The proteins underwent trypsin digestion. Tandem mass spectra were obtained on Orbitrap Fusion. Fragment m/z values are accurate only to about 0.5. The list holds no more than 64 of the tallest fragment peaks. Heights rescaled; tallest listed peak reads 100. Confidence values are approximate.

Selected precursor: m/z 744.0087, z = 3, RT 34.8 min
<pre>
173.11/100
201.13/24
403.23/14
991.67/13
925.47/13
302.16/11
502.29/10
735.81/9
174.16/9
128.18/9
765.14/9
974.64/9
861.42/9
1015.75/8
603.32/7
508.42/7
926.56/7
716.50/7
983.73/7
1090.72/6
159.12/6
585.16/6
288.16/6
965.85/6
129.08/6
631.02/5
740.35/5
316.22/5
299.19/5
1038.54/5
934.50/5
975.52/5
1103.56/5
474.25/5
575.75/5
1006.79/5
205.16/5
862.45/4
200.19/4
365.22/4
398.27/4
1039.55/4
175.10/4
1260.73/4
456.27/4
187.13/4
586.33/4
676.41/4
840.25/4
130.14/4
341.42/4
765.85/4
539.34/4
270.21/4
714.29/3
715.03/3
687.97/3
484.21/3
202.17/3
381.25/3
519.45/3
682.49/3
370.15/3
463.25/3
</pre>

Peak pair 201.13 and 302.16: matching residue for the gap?
Subtraction gives 101.03, which matches the residue mass of threonine (T) (101.05).

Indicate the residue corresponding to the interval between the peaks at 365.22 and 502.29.
Spacing 137.07 -> histidine (H), residue mass 137.06.

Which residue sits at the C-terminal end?
That is lysine (K).

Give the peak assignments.
y(3): 365.22
y(4): 502.29
y(6): 740.35
y(9): 925.47
y(9)^2: 463.25
y(10): 1038.54
y(13)^2: 714.29
y(14)^2: 765.14
y(19)^2: 1015.75
b(2): 201.13
b(3): 302.16
b(9): 934.50
y(2)-H2O: 200.19
a(2): 173.11
y(9)+i: 926.56

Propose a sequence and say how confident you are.
TVTGEDVTMEELGGAHTHM[+15.9949]AK, probability 0.98

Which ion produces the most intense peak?
The annotation at m/z 173.11 is a(2), which stands for the first 2 residues (TV), charge 1+, minus CO.

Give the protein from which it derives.
Propionyl-CoA carboxylase beta chain (MSMEG_1813, A0QTE7), residues 217 to 237.